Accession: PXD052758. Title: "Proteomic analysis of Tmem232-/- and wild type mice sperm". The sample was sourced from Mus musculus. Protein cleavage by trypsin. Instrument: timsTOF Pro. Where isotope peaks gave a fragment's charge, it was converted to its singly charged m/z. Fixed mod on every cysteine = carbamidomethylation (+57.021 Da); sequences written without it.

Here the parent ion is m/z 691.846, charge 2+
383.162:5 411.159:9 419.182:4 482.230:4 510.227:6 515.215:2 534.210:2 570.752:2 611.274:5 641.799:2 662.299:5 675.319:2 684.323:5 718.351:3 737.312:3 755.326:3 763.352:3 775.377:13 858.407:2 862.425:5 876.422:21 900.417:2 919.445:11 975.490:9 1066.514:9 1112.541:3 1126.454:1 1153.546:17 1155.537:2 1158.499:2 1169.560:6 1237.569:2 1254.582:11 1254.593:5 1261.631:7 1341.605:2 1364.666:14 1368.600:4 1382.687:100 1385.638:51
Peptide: KTSFGSLKDEDR
Posterior probability: 99%
Could also be: nothing close
Molecular formula: C58H95N17O22
Share of listed intensity explained: 41%
Cleavages seen: 6 of 11
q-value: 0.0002
Source protein: NADH dehydrogenase [ubiquinone] flavoprotein 1, mitochondrial (Ndufv1, Q91YT0)
Organism: Mus musculus
Precursor neutral mass: 1381.677 Da
Peak annotations:
534.210 → y4
862.425 → y7
919.445 → y8
1066.514 → y9
1153.546 → y10
1237.569 → y11-17
1254.593 → y11
1382.687 → precursor